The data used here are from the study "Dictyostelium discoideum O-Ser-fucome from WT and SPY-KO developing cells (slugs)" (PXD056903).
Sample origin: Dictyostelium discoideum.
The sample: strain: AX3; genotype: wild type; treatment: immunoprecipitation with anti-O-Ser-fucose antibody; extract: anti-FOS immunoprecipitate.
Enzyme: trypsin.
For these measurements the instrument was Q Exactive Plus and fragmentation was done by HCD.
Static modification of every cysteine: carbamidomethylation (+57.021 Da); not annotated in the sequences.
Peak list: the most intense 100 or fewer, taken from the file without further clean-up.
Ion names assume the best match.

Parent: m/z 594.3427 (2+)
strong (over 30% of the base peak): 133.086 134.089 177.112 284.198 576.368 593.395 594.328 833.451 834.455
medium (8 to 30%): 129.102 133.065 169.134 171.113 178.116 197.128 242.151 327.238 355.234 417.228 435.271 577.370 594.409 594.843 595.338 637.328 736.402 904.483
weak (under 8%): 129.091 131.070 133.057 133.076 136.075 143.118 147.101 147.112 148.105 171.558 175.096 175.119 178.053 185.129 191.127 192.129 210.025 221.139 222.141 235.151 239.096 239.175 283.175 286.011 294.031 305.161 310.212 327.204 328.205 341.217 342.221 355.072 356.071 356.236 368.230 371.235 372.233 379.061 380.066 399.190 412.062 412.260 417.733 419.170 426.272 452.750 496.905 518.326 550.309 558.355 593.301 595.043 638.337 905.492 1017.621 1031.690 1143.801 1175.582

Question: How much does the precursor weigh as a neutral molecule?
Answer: A neutral mass of 1186.671 Da follows from (m/z − 1.00728) × 2.

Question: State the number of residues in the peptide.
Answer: A total of 11 residues.

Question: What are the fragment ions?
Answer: {"175.119": "y(1)+ +R", "435.271": "y(3)+ +IF", "550.309": "y(4)+ +D", "637.328": "y(5)+ +S", "736.402": "y(6)+ +V", "833.451": "y(7)+ +P", "417.228": "y(7)++", "904.483": "y(8)+ +A", "452.750": "y(8)++", "171.113": "b(2)+ +LG", "284.198": "b(3)+ +L", "355.234": "b(4)+ +A", "305.161": "y(2)-NH3+", "143.118": "a(2)+", "327.238": "a(4)+", "242.151": "GLA internal", "399.190": "PVSD internal", "356.236": "b(4)+ iso1", "417.733": "y(7)++ iso1", "638.337": "y(5)+ iso1", "834.455": "y(7)+ iso1", "905.492": "y(8)+ iso1"}

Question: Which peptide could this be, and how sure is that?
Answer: LGLAPVSDIFR
Confidence: 0.99
Not ruled out: none close

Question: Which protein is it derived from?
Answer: Nascent polypeptide-associated complex subunit alpha (nacA, Q54U07), residues 23 to 33.